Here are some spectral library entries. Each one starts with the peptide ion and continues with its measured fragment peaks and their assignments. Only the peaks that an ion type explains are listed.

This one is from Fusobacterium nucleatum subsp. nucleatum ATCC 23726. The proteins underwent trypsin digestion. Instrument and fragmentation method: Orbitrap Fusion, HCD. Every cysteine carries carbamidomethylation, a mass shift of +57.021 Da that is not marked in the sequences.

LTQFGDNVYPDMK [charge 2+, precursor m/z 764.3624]
(129.102 10) (y1-18)
(130.086 5) (y1-17)
(136.076 6) (imm. Y)
(147.113 15) (y1)
(186.124 2) (internal NV-28)
(187.145 14) (a2)
(197.129 18) (b2-18)
(212.103 4) (internal TQ-18)
(213.087 18) (internal PD)
(214.119 2) (internal NV)
(215.139 7) (b2)
(230.078 3) (internal DN)
(230.114 13) (internal TQ)
(248.140 8) (internal QF-28)
(260.143 4) (y2-18)
(261.126 2) (y2-17)
(276.135 3) (internal QF)
(278.154 53) (y2)
(287.099 6) (internal GDN)
(325.188 17) (b3-18)
(326.172 2) (b3-17)
(329.146 2) (internal DNV)
(343.199 4) (b3)
(344.128 12) (internal PDM)
(376.152 7) (y3-17)
(377.183 4) (internal TQF)
(386.168 8) (internal GDNV)
(393.181 12) (y3)
(434.168 3) (internal FGDN)
(472.224 10) (y4-18)
(490.234 100) (y4)
(507.193 3) (internal YPDM)
(635.288 7) (y5-18)
(648.293 4) (y11-18^2+)
(653.298 37) (y5)
(752.368 4) (y6)
(866.411 7) (y7)
(981.437 3) (y8)
(1038.458 16) (y9)
(1185.527 12) (y10)
(1296.559 3) (y11-17)
Est. probability: 99%

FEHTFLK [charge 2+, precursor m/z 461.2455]
(101.107 2) (imm. K)
(102.055 5) (imm. E)
(110.071 26) (imm. H)
(120.081 100) (imm. F)
(129.102 55) (y1-18)
(130.086 38) (y1-17)
(147.113 59) (y1)
(211.119 2) (internal HT-28)
(221.103 9) (internal HT-18)
(239.114 21) (internal HT)
(242.187 10) (y2-18)
(249.099 6) (internal EH-18)
(249.124 32) (a2)
(259.108 2) (b2-18)
(260.197 47) (y2)
(267.109 11) (internal EH)
(277.119 4) (b2)
(314.185 5) (y5-18^2+)
(323.190 8) (y5^2+)
(350.146 8) (internal EHT-18)
(368.156 4) (internal EHT)
(378.707 3) (y6-18^2+)
(386.183 10) (a3)
(396.167 5) (b3-18)
(407.266 10) (y3)
(414.178 10) (b3)
(487.230 3) (a4)
(497.215 13) (b4-18)
(499.267 7) (internal HTFL)
(508.313 10) (y4)
(515.225 10) (b4)
(627.361 6) (y5-18)
(634.298 3) (a5)
(644.283 5) (b5-18)
(645.372 8) (y5)
(662.291 2) (b5)
(756.401 2) (y6-18)
(774.416 4) (y6)
Est. probability: 99%